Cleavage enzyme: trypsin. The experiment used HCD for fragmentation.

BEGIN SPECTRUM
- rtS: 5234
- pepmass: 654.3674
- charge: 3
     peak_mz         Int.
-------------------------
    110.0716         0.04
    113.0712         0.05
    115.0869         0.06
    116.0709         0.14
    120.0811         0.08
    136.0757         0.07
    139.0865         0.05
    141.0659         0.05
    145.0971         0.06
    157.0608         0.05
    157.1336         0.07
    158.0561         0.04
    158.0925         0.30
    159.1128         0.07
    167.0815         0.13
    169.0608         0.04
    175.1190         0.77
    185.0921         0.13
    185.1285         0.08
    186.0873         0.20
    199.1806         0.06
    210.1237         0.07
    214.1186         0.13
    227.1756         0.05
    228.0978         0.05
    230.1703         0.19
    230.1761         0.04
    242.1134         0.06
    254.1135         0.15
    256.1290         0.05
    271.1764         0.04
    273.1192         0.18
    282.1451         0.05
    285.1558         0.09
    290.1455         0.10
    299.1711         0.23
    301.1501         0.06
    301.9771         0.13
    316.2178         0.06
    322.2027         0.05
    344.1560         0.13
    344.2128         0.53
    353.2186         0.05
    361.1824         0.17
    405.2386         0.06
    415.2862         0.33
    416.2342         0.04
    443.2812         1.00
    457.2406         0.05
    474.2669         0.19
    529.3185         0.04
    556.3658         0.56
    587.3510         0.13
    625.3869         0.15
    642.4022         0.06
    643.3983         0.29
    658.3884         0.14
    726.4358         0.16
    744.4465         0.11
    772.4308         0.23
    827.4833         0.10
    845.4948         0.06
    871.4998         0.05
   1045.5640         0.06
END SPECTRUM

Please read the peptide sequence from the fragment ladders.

Charge 3+ and m/z 654.3674 put the neutral mass of the precursor at 1960.080 Da.

For the y series, read from the C-terminus and start from water plus a proton (19.018):
y1 175.1190: +156.1012 = R
y2 290.1455: +115.0265 = D
y3 361.1824: +71.0369 = A
y4 474.2669: +113.0845 = L/I
y5 587.3510: +113.0841 = L/I
y6 658.3884: +71.0374 = A
y7 772.4308: +114.0424 = N
y8 871.4998: +99.0690 = V
y10 1045.5640: +174.0642 = tentatively S + S
From the last y ion up to MH+: 915.52 = a gap of unknown composition

For the b series, read from the N-terminus and start from a proton (1.007):
b1 344.2128: +343.2055 = N with the terminal +229.16
b2 443.2812: +99.0684 = V
b3 556.3658: +113.0846 = L/I
b4 643.3983: +87.0325 = S
b5 744.4465: +101.0482 = T
b6 845.4948: +101.0483 = T

Between the cleavages of b 845.4948 and y 1045.5640, by the precursor mass: 71.04 = A

Reading, N- to C-terminus: [+229.1629]-NVLSTTA[gap 174.0642]VNALLADR (unresolved stretches are given as masses). Read L as L or I.

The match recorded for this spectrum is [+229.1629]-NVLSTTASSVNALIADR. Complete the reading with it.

- SS: calculated 174.064, observed 174.0642
The whole peptide comes to 1960.079 Da, against 1960.080 measured.

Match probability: 0.99
Assignments: b2 (443.2812); y1 (175.1190); b3 (556.3658); b1 (344.2128); a2 (415.2862); y1-NH3 (158.0925); b4 (643.3983); y7 (772.4308); NAL internal (299.1711); NA internal (186.0873); y4 (474.2669); whole tag (230.1703); y2-NH3 (273.1192); y3 (361.1824); b5-H2O (726.4358); b4-H2O (625.3869); y6 (658.3884); VN internal (214.1186); y3-NH3 (344.1560); y5 (587.3510); b5 (744.4465); b6-H2O (827.4833); y2 (290.1455); VNA internal (285.1558); AL internal (185.1285); AL-CO internal (157.1336); a1 (316.2178); b6 (845.4948); LI-CO internal (199.1806); SVN internal (301.1501); y10 (1045.5640); LI internal (227.1756); y8 (871.4998); y4-NH3 (457.2406)